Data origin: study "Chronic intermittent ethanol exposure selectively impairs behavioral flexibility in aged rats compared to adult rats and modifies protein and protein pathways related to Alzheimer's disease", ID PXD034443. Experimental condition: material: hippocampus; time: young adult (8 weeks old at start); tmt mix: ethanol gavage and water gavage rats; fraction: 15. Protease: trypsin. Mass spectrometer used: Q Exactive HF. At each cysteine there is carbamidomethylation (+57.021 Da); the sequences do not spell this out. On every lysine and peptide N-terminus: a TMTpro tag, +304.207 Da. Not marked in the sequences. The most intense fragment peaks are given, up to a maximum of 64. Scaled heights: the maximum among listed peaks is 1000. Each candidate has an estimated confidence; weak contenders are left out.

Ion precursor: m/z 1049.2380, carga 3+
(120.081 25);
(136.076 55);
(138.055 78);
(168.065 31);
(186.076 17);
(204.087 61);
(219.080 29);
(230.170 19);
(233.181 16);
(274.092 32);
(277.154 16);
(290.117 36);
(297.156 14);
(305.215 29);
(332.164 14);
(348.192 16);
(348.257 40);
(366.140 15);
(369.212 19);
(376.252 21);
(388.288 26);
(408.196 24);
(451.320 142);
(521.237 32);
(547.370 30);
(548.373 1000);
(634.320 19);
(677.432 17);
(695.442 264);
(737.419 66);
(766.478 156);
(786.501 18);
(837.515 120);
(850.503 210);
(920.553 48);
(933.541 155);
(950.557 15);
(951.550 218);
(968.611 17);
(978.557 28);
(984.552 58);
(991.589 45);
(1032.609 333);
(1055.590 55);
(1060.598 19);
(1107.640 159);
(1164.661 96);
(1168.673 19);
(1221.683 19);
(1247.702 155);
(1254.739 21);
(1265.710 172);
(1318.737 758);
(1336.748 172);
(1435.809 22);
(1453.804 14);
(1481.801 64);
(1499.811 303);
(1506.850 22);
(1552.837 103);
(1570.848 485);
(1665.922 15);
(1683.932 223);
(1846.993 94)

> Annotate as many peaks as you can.
y1 +K = 451.320; y2 +P = 548.373; y3 +F = 695.442; y4 +A = 766.478; y5 +A = 837.515; y6 +M[Oxidation] = 984.552; y7 +A = 1055.590; y8 +L = 1168.673; b1 +A = 376.252; b4 +TM[Oxidation]L = 737.419; b5 +L = 850.503; b6 +T = 951.550; b8 +VG = 1107.640; b9 +G = 1164.661; b10 +T = 1265.710; b11 +A = 1336.748; b12 +Y = 1499.811; b13 +A = 1570.848; b14 +I = 1683.932; b15 +Y = 1846.993; y3-H2O = 677.432; y6-CH4SO = 920.553; y7-CH4SO = 991.589; b5-CH4SO = 786.501; b6-H2O = 933.541; b7-H2O = 1032.609; b10-H2O = 1247.702; b11-H2O = 1318.737; b12-CH4SO = 1435.809; b12-H2O = 1481.801; b13-CH4SO = 1506.850; b13-H2O = 1552.837; b14-H2O = 1665.922; a1 = 348.257; int(AM[Oxidation]) = 219.080; int(IY) = 277.154; int(AM[Oxidation]A) = 290.117; int(LAM[Oxidation]) = 332.164; int(YAI) = 348.192; int(IYM) = 408.196; Imm-F = 120.081; Imm-Y = 136.076; whole tag = 305.215

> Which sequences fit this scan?
ATM[Oxidation]LLTVGGTAYAIYMLAM[Oxidation]AAFPK (99%)

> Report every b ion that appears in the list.
b1, b4, b5, b6, b8, b9, b10, b11, b12, b13, b14 and b15.